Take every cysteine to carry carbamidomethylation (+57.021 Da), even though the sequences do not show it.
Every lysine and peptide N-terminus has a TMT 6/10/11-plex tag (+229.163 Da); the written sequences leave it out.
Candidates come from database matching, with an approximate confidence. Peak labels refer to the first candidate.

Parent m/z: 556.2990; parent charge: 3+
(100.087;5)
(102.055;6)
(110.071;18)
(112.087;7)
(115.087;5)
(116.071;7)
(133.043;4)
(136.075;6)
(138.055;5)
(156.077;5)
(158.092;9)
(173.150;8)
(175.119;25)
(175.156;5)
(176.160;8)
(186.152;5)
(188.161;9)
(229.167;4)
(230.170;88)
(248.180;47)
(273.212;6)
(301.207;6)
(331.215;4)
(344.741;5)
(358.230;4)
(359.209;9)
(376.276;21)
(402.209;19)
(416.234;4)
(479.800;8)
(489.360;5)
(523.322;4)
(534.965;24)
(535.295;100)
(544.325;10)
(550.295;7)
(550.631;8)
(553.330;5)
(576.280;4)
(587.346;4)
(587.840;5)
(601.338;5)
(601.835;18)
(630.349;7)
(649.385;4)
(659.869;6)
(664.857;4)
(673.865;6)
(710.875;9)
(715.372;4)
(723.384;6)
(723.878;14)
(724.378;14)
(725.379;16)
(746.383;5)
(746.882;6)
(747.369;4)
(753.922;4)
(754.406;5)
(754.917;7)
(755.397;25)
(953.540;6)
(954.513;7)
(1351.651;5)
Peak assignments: 175.119 -> y1 | 359.209 -> b1 | 479.800 -> b4++ | 544.325 -> b5++ | 601.338 -> b6++ | 746.882 -> b9++ | 158.092 -> y1-NH3 | 402.209 -> y4-CH4SO | 664.857 -> b8-NH3++ | 331.215 -> a1 | 534.965 -> prec-CH4SO+++ | 550.295 -> prec-H2O+++ | 550.631 -> prec-NH3+++ | 102.055 -> E immonium | 112.087 -> R-NH3 immonium | 230.170 -> intact tag
Best match: EKIEENGSM[Oxidation]R (90%)
Backbone bonds with an ion: 5 of 9
Measured neutral mass: 1665.875 Da
Stretches of unproven order: K2-E4, G7-M9

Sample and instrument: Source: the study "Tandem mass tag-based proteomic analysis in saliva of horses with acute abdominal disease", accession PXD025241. Taxon: Equus caballus. Saliva collected by Salivette; acetone precipitation, DTT reduction, iodoacetamide alkylation, trypsin digestion, TMT 6-plex labelling with pooled internal standard; nano-LC (UltiMate 3000 RSLCnano) with Q Exactive Plus MS/MS. Sample details: material: saliva; mixed conditions: acute abdominal disease and healthy horses with pooled internal standard. The proteins had been digested by trypsin. MS instrument: Q Exactive Plus.